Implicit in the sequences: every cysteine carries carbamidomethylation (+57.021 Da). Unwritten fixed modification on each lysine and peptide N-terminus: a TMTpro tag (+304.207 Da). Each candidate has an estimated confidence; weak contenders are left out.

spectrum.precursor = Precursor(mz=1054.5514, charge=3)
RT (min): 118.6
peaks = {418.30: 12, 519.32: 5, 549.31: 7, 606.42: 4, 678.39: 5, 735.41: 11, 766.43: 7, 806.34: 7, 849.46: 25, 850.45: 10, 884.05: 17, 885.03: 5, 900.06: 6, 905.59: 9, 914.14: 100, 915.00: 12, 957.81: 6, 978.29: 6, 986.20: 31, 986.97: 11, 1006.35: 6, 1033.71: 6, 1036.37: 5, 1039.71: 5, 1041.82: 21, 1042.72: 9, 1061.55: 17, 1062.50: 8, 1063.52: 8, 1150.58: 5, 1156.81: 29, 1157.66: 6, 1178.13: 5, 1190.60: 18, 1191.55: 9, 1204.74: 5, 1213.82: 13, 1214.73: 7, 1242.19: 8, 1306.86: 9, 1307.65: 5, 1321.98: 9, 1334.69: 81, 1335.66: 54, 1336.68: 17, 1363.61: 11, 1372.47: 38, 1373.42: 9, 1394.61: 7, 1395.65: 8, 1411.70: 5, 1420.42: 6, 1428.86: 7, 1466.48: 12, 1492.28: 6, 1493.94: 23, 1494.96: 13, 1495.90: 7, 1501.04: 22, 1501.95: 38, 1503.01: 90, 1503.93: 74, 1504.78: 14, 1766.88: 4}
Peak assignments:
549.31: y4
678.39: y5
806.34: y6
1063.52: y9
1150.58: y10
1334.69: y12
1766.88: y13
884.05: y13 2+
957.81: y14 2+
986.20: y15 2+
1156.81: y18 2+
1213.82: y19 2+
1321.98: y21 2+
1372.47: y22 2+
418.30: b1
519.32: b2
606.42: b3
735.41: b4
849.46: b5
1061.55: b7
1190.60: b8
1394.61: b10
914.14: b11 2+
1178.13: b17 2+
1242.19: b18 2+
1306.86: b19 2+
1420.42: b21 2+
1493.94: b22 2+
1204.74: y19-H2O 2+
905.59: y7 or b11-NH3 2+
850.45: b5 M+1
1062.50: b7 M+1
1191.55: b8 M+1
1335.66: y12 M+1
Proposed peptide: ITSENPDEGFKPSSGTVQELNFR picked at isotope +1 0.90
Formula: C126[13C]14H220N32[15N]4O46; Share of listed intensity explained: 57%; Precursor neutral mass: 3160.632 Da (M+1 peak)

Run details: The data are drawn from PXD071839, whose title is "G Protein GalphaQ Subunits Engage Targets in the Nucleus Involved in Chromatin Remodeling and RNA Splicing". Origin (species): Homo sapiens. Experimental condition: strain: HEK293A; material: cells; extract: streptavidin pulldown of biotinylated proteins; multiplexed conditions: Galphaq(Q209L)-TurboID, Galphaq(wild type)-TurboID, TurboID-CaaX control. Cleavage enzyme: trypsin. Recorded with CID fragmentation (instrument: Orbitrap Fusion). The fragment scans are low resolution (about ±0.5 m/z).